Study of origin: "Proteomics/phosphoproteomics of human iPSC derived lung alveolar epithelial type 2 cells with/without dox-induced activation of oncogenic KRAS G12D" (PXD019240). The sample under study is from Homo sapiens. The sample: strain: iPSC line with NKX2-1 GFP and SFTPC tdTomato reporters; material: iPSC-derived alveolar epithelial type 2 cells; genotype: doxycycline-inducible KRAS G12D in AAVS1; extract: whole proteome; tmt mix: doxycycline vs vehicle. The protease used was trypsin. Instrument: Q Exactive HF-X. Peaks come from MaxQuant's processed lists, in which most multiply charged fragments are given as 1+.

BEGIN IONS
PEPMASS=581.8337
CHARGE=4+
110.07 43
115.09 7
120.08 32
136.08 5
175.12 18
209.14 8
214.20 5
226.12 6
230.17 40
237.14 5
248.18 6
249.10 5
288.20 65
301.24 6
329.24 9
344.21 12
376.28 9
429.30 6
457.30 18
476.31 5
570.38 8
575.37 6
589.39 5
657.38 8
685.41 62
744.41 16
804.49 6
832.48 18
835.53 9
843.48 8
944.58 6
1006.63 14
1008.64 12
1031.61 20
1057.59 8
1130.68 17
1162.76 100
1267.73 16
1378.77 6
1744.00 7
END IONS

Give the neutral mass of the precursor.
Neutral mass: 2323.306 Da; formula: (m/z − 1.00728) × 4.

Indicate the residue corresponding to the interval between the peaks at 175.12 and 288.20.
Between the peaks lies a gap of 113.08, matching leucine or isoleucine (L/I), for which the residue mass is 113.08.

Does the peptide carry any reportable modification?
Yes. To report: a TMT 6/10/11-plex tag on the N-terminus and a TMT 6/10/11-plex tag on K13.

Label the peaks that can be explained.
[(175.12, "y1"), (288.20, "y2"), (944.58, "y6"), (1031.61, "y7"), (1130.68, "y8"), (1267.73, "y9"), (344.21, "b1"), (457.30, "b2"), (570.38, "b3"), (685.41, "b4"), (832.48, "b5"), (1057.59, "b7"), (1378.77, "y10-NH3"), (429.30, "a2"), (804.49, "a5"), (209.14, "int(HV-CO)"), (226.12, "int(PQ)"), (237.14, "int(HV)"), (657.38, "int(PSK(+229.16)D)"), (110.07, "imm H"), (120.08, "imm F"), (230.17, "cleaved tag")]

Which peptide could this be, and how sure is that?
1. (+229.16)-NILDFPQHVSPSK(+229.16)DIR (confidence 0.99)

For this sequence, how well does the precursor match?
The m/z should be 581.8336 in theory, so the error is +0.1 ppm.

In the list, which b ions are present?
b1, b2, b3, b4, b5 and b7.